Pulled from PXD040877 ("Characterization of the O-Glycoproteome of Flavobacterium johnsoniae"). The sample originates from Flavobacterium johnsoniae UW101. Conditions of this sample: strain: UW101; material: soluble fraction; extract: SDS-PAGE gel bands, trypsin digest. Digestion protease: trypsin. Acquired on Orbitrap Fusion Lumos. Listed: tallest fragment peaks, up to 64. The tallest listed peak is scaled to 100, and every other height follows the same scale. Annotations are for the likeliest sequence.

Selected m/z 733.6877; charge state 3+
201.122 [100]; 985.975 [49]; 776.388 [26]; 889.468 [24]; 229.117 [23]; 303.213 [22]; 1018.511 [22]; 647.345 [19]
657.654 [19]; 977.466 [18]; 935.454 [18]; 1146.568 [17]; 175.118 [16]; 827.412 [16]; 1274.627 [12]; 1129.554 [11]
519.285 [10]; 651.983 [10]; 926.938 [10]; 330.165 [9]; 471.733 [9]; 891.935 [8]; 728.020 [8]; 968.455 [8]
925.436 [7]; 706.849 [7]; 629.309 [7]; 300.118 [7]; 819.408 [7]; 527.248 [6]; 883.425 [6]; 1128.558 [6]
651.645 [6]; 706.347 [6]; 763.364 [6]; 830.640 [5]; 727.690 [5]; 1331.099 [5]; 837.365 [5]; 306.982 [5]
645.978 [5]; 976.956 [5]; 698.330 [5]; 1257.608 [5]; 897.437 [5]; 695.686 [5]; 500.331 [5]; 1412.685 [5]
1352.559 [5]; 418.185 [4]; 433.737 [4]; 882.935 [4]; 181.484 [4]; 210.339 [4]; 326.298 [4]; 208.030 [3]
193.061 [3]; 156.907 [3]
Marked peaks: 175.118 [y1 +R], 303.213 [y2 +K], 519.285 [y4 +SE], 647.345 [y5 +Q], 776.388 [y6 +E], 889.468 [y7 +L], 1018.511 [y8 +E], 1146.568 [y9 +Q], 1274.627 [y10 +Q], 706.347 [y11 2+ +H], 763.364 [y12 2+ +N], 827.412 [y13 2+ +K], 891.935 [y14 2+ +E], 935.454 [y15 2+ +S], 985.975 [y16 2+ +T], 657.654 [y16 3+], 229.117 [b2 +DI], 330.165 [b3 +T], 925.436 [b8], 527.248 [b9 2+ +Q], 1128.558 [y9-H2O], 1257.608 [y10-NH3], 629.309 [y10-NH3 2+], 882.935 [y14-H2O 2+], 883.425 [y14-NH3 2+], 926.938 [y15-NH3 2+], 977.466 [y16-NH3 2+], 201.122 [a2], 897.437 [a8], 727.690 [precursor-H2O 3+], 728.020 [precursor-NH3 3+], 706.849 [y11 2+ 13C]
Matches:
1. DITSEKNHQQELEQSEKR	0.99
Modifications: none | Molecular formula: C89H147N29O36 | Mass error: -6.9 ppm | Intensity explained: 79% | Cleavages seen: 15 of 17 | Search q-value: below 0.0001 | Observed mass: 2198.041 Da | Residues the ladder does not order: D1-I2, S15-E16